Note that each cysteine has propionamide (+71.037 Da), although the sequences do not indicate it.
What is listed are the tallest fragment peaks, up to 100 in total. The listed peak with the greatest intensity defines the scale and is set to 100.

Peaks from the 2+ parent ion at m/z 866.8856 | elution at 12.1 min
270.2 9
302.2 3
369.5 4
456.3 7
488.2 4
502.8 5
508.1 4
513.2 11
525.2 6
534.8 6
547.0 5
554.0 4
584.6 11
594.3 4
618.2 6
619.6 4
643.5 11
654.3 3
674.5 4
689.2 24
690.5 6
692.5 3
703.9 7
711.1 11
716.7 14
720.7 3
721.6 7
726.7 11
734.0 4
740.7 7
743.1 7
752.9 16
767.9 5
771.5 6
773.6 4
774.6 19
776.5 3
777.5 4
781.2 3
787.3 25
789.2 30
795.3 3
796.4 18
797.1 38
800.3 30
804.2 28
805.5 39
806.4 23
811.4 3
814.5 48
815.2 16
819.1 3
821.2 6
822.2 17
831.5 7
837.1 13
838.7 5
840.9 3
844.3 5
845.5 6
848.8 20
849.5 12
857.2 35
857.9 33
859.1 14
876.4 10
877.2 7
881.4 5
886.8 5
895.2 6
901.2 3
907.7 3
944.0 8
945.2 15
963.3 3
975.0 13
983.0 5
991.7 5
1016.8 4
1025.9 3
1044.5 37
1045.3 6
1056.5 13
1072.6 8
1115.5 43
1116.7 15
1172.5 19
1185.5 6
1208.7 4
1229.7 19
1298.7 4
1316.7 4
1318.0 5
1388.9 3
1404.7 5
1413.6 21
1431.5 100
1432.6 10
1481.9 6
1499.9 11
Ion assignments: y7 (618.2), y8 (689.2), y10 (857.2), b8 (789.2), b9 (876.4), b11 (1044.5), b12 (1115.5), b13 (1172.5), b14 (1229.7), b15 (1316.7), b16 (1431.5), b18++ (814.5), b15-H2O (1298.7), b16-H2O (1413.6), b18-H2O++ (805.5), precursor-H2O++ (857.9), b16 isotope (1432.6)
Best match: KNSGGTEDSPAAGGSDPVS
Estimated confidence: confident, 99%
Modified residues: none
Formula: C68H109N21O32
Theoretical neutral mass: 1731.7548 Da
Bond coverage: 9 of 18
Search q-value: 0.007
Protein: PTS glucose transporter subunit IIA (CPZ25_020425, A0A4P9CF28)
Neutral mass: 1731.757 Da
Peptide ends: one end was not made by the enzyme
Order taken from the database: K1-D8, P10-A11, P17-V18

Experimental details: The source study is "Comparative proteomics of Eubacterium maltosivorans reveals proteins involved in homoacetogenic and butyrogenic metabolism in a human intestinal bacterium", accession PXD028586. The material is from Eubacterium maltosivorans. Enzyme: trypsin. The instrument in this experiment was LTQ Orbitrap; ions were fragmented by CID. MS2 resolution: low (0.5 m/z tolerance).